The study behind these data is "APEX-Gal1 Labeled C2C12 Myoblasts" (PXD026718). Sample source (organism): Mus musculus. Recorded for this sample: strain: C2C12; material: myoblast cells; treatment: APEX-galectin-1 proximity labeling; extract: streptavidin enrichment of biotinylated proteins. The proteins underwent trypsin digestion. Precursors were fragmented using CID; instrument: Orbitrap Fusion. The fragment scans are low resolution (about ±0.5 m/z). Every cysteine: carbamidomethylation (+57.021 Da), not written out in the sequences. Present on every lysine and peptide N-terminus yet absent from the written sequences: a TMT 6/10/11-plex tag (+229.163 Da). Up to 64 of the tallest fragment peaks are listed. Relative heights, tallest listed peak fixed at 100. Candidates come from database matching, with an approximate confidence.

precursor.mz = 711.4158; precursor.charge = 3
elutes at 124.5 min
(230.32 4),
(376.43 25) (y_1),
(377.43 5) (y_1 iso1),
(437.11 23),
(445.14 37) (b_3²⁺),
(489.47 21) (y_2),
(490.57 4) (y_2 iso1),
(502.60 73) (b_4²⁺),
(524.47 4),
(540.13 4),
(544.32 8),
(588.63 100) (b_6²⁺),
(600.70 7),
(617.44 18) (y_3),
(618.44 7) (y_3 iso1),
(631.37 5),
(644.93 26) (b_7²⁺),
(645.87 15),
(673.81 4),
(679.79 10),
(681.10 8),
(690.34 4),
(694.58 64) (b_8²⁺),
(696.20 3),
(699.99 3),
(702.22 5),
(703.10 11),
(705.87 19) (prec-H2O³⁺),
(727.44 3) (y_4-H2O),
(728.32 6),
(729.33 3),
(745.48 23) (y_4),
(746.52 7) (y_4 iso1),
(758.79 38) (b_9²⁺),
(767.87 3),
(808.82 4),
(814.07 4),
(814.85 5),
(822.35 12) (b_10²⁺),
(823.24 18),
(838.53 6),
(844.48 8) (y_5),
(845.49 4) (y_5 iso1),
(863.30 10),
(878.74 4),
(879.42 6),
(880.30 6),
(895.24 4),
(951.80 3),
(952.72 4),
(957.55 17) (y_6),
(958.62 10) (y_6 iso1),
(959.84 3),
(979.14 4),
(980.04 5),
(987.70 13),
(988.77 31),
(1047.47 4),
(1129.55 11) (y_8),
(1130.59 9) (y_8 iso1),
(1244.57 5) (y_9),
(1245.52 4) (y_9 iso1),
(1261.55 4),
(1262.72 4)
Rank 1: WKDDGDLVQQLK
Confidence in the match: firm, 99%
Matched intensity: 67% | Bond coverage: 8 of 11 | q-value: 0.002 | Protein: Retinoic acid early-inducible protein 1-epsilon (Raet1e, Q9CZQ6) | Protein positions: 171-182 | Observed mass: 2131.226 Da | Residues whose order the peaks leave open: W1-D3, G5-D6